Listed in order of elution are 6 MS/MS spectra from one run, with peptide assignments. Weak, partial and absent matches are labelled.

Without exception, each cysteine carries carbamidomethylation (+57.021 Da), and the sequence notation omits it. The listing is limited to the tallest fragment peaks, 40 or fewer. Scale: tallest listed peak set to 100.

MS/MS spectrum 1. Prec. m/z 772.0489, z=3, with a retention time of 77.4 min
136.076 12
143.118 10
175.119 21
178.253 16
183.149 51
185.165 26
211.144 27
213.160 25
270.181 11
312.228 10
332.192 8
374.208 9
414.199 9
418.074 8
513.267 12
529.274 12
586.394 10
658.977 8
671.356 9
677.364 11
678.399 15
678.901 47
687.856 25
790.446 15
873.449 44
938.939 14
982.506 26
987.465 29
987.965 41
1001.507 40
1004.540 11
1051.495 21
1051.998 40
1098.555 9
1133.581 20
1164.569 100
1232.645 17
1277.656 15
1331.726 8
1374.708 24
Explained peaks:
  175.12 y1
  938.94 y17++
  987.47 y18++
  1051.50 y20++
  213.16 b2
  270.18 b3
  185.17 a2
  136.08 imm. Y
  987.97 y18++ M+1
  1052.00 y20++ M+1
Peptide candidates:
1. LVGAPPGYVGYEESGQLTEAVR plus a sodium ion in place of a proton (+21.982 Da), site not determined (0.40)
2. none of these (0.60)

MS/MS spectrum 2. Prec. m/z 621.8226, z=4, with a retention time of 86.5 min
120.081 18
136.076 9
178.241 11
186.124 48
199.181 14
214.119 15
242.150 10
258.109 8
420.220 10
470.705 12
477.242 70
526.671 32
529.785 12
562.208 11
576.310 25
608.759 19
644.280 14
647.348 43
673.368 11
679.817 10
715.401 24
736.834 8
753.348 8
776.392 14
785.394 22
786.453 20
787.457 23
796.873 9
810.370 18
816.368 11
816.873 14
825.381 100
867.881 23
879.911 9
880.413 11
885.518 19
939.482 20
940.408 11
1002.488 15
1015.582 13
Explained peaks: none made
Peptide candidates: unidentified

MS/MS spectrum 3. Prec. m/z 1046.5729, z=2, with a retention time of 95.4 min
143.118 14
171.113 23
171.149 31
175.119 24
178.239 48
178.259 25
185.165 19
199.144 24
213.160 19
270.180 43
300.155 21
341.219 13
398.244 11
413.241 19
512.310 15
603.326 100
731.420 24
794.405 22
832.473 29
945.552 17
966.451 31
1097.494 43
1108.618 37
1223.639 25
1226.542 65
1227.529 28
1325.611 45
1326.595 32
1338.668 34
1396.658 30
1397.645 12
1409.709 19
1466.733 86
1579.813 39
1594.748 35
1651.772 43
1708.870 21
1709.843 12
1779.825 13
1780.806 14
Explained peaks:
  175.12 y1
  603.33 y5
  731.42 y6
  832.47 y7
  945.55 y8
  1108.62 y9
  1223.64 y10
  1338.67 y11
  1409.71 y12
  1466.73 y13
  1579.81 y14
  1708.87 y15
  213.16 b2
  270.18 b3
  512.31 b5
  185.17 a2
  143.12 internal LG-CO
  171.11 internal LG
  300.16 internal GLE
  413.24 internal LGLE
Peptide candidates:
1. VLGLELGADDYLTKPFSPR at M+1 (0.90)
Calculated monoisotopic mass: 2090.1048 Da
Explained intensity: 52%
Bond coverage: 14 of 18

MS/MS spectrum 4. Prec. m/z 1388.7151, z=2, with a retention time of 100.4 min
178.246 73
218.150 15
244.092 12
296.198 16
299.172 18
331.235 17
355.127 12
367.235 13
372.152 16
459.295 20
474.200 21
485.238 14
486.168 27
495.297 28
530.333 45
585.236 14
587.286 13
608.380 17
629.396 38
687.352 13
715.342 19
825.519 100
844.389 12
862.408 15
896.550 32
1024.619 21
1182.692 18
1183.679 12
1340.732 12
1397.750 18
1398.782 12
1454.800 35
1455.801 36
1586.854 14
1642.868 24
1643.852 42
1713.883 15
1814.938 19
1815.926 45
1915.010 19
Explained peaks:
  218.15 y2
  331.24 y3
  459.30 y4
  530.33 y5
  629.40 y6
  825.52 y8
  896.55 y9
  1024.62 y11
  1182.69 y13
  1340.73 y15
  1397.75 y16
  1454.80 y17
  1642.87 y19
  1713.88 y20
  1814.94 y21
  299.17 b3
  485.24 b5
  715.34 b7
  862.41 b8
  844.39 b8-H2O
  687.35 a7
  244.09 internal GAD
  296.20 internal PVV
  367.24 internal APVV
  372.15 internal QGAD
  608.38 internal PVVAQI
  1455.80 y17 M+1
  1815.93 y21 M+1
Peptide candidates:
1. LQGADMVFVTAGMGGGTGTGAAPVVAQIAK at M+1 (0.99)
Calculated monoisotopic mass: 2774.4095 Da
Explained intensity: 70%
Bond coverage: 19 of 29

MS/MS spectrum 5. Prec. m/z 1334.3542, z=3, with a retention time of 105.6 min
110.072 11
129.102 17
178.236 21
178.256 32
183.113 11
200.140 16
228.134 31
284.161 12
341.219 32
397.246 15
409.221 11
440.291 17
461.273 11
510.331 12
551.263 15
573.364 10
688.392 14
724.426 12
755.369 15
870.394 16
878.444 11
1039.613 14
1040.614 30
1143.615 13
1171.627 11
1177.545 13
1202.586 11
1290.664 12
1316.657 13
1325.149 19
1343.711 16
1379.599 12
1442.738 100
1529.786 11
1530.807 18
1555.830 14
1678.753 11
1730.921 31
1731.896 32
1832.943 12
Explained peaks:
  573.36 y5
  688.39 y6
  1143.62 y11
  1442.74 y14
  1555.83 y15
  228.13 b2
  341.22 b3
  440.29 b4
  1316.66 b13
  129.10 y1-H2O
  1202.59 b12-NH3
  200.14 a2
  110.07 imm. H
Peptide candidates:
1. QVLVPDSAHGTNPASAAMAGLEVVQIPSDEGGLVDLEALK at M+2 (0.55)
2. none of these (0.45)

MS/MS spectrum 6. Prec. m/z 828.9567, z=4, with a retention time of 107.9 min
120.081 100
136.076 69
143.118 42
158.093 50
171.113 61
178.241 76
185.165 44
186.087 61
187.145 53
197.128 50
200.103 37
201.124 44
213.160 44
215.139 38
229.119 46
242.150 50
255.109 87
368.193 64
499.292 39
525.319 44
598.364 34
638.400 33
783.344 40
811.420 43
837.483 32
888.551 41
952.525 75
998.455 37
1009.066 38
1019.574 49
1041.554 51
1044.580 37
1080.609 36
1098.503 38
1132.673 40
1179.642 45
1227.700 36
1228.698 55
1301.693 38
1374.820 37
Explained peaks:
  525.32 y4
  638.40 y5
  888.55 y7
  1019.57 y8
  1132.67 y9
  1374.82 y11
  837.48 y14++
  952.53 y16++
  1009.07 y17++
  1044.58 y18++
  186.09 b2
  499.29 b5
  598.36 b6
  255.11 b3-H2O
  368.19 b4-H2O
  158.09 a2
Peptide candidates:
1. NASILVLDEPTAALTEAEVEILMHILHQLK at M+1 (0.90)
Calculated monoisotopic mass: 3310.7847 Da
Explained intensity: 39%
Bond coverage: 13 of 29
Species: Moorella thermoacetica

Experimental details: Origin (species): Moorella thermoacetica ATCC 39073. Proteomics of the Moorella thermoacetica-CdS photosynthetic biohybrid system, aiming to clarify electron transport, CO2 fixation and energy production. Digestion enzyme: trypsin. Fragmentation by HCD; spectra measured on Orbitrap Fusion Lumos.